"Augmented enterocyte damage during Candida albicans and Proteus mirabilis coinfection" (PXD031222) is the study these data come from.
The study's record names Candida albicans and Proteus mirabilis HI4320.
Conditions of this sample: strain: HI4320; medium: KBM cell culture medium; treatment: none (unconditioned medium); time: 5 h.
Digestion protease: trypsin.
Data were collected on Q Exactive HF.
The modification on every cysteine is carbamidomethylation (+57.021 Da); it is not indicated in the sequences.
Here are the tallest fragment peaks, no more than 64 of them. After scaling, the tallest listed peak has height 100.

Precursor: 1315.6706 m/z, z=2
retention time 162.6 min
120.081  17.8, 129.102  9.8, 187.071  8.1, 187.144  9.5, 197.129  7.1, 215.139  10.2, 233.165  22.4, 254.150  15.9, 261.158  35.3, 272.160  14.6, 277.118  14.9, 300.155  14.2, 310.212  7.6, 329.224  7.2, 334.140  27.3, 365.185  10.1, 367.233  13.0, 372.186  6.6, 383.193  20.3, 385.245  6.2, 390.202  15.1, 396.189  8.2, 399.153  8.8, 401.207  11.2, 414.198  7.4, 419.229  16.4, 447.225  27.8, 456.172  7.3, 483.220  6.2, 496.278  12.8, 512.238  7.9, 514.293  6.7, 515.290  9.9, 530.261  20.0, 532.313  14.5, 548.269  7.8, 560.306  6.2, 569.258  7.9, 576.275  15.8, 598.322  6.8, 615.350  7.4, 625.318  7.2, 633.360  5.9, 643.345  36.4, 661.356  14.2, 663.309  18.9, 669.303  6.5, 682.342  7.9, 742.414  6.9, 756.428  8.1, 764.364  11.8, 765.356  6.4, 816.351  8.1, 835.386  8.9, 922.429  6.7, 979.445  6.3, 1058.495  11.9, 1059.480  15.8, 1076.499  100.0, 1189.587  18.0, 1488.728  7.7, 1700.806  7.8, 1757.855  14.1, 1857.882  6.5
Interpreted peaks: 576.275: y4, 663.309: y5, 764.364: y6, 835.386: y7, 922.429: y8, 979.445: y9, 1076.499: y10, 1189.587: y11, 1488.728: y14, 1700.806: y16, 1757.855: y17, 261.158: b2, 390.202: b3, 447.225: b4, 560.306: b5, 661.356: b6, 129.102: y1-H2O, 1058.495: y10-H2O, 1059.480: y10-NH3, 372.186: b3-H2O, 643.345: b6-H2O, 756.428: b7-H2O, 233.165: a2, 419.229: a4, 532.313: a5, 633.360: a6, 187.071: int EG, 187.144: int IT-CO, 197.129: int IT-H2O, 215.139: int IT, 254.150: int VGP, 272.160: int GIT, 277.118: int FE, 300.155: int EGI, 334.140: int FEG, 367.233: int IVGP, 385.245: int GITI, 399.153: int PDGE, 414.198: int PGSAT, 512.238: int PDGEI, 625.318: int PDGEIL, 120.081: imm(F)
Peptide: LFEGITIVGPDGEILPGSATSWENK
Est. probability: 99%
Modifications: none
Chemical formula: C119H184N28O39
Precursor mass error: -0.3 ppm
Cleavages seen: 16 of 24
From protein: Periplasmic oligopeptide-binding protein OppA (oppA, B4EXB0)
Position in protein: 70-94
Protein's organism: Proteus mirabilis
Precursor neutral mass: 2629.327 Da
Specificity: one end was not made by the enzyme
Order taken from the database: L1-F2, I7-V8, P10-D11, G12-I14, W22-K25